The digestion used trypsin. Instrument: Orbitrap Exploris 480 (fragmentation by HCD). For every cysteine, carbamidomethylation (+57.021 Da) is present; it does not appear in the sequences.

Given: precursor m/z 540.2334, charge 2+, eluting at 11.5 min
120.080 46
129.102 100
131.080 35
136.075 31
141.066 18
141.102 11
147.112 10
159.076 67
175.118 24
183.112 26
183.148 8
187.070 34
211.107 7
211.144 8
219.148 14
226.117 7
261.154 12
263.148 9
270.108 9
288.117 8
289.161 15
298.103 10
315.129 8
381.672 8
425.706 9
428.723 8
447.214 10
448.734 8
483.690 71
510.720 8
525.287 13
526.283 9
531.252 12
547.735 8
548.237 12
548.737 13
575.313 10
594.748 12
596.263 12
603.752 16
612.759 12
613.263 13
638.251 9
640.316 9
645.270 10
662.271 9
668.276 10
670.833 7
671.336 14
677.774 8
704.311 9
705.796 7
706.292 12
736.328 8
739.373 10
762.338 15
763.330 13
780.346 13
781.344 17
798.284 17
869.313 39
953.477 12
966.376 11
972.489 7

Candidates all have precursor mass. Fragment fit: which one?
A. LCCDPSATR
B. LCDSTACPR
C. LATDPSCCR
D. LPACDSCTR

D, sequence LPACDSCTR.

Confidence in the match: high, 98%
Ions assigned:
175.12 → y1
638.25 → y5
798.28 → y6
869.31 → y7
966.38 → y8
483.69 → y8 2+
211.14 → b2
183.15 → a2